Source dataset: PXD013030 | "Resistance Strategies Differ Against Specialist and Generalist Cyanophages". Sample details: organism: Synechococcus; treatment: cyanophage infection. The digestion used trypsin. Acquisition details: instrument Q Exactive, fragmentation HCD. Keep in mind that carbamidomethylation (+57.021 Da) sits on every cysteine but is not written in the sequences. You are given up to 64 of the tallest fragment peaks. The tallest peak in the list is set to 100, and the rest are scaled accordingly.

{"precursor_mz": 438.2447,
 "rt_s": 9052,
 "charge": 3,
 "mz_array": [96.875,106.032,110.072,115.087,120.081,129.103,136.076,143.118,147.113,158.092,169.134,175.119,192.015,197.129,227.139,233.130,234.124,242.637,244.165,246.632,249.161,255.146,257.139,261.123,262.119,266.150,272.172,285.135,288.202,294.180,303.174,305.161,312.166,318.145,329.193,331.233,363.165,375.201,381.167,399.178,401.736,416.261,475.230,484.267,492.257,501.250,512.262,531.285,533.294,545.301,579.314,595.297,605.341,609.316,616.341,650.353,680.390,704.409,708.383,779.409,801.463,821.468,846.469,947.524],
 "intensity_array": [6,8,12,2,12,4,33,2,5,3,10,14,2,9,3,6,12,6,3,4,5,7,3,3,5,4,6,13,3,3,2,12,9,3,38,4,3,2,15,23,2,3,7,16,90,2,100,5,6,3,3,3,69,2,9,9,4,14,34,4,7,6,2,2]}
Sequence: HFNIPVIYGPR
P(correct): 99%
Molecular formula: C63H93N17O14
Calculated monoisotopic mass: 1311.7088 Da
Precursor mass error: +2.6 ppm
Intensity explained: 83%
Cleavages seen: 9 of 10
Neutral mass: 1311.712 Da
Residues whose order the peaks leave open: H1-F2
Identified fragments: 175.12 is y1, 272.17 is y2, 329.19 is y3, 492.26 is y4, 246.63 is y4++, 605.34 is y5, 303.17 is y5++, 704.41 is y6, 801.46 is y7, 285.14 is b2, 399.18 is b3, 512.26 is b4, 609.32 is b5, 305.16 is b5++, 708.38 is b6, 821.47 is b7, 158.09 is y1-NH3, 255.15 is y2-NH3, 312.17 is y3-NH3, 475.23 is y4-NH3, 381.17 is b3-H2O, 257.14 is a2, 484.27 is a4, 680.39 is a6, 169.13 is int(PV-CO), 197.13 is int(PV), 234.12 is int(FN-CO), 262.12 is int(FN), 318.15 is int(YGP), 375.20 is int(FNI), 110.07 is imm H, 120.08 is imm F, 136.08 is imm Y